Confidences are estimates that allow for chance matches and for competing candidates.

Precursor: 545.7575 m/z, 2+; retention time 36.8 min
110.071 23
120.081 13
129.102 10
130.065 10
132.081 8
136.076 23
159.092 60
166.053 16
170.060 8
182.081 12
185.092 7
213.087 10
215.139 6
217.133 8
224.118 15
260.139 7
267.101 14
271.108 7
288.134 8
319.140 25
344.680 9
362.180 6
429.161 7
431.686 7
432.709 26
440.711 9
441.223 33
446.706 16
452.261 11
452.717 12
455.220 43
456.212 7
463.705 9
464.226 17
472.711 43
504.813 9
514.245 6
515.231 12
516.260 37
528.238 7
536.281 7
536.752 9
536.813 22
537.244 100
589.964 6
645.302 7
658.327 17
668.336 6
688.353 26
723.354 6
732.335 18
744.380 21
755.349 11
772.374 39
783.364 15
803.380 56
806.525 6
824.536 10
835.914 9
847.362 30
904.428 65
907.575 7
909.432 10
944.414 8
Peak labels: 110.071 is H immonium, 136.076 is Y immonium, 159.092 is W immonium, 182.081 is y1, 260.139 is a2, 288.134 is b2, 319.140 is y2, 344.680 is y6(2+), 446.706 is b8-NH3(2+), 452.717 is y8(2+), 455.220 is b8(2+), 536.752 is precursor-H2O(2+), 537.244 is precursor-NH3(2+), 688.353 is y6, 744.380 is a7, 755.349 is b7-NH3, 772.374 is b7, 803.380 is y7, 904.428 is y8, 909.432 is b8
Top candidate: WTDGRGVHY
Match probability: 0.99
Also possible: none
Modifications: none | Formula: C49H67N15O14 | Calculated monoisotopic mass: 1089.4992 Da | Mass error: +1.1 ppm | Intensity explained: 51% | Bonds covered: 5 of 8 | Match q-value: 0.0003 | Protein: Macrophage mannose receptor 1 (MRC1, P22897) | Position in protein: 1022-1030 | Order not shown by the fragments: G4-V7

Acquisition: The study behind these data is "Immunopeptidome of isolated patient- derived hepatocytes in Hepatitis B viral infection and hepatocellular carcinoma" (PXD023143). The sample material stems from Homo sapiens. Conditions of this sample: extract: HLA-I bound peptides (immunoprecipitation). Enzyme field: none; sample not digested. Instrument: Orbitrap Fusion Lumos; fragmentation: HCD.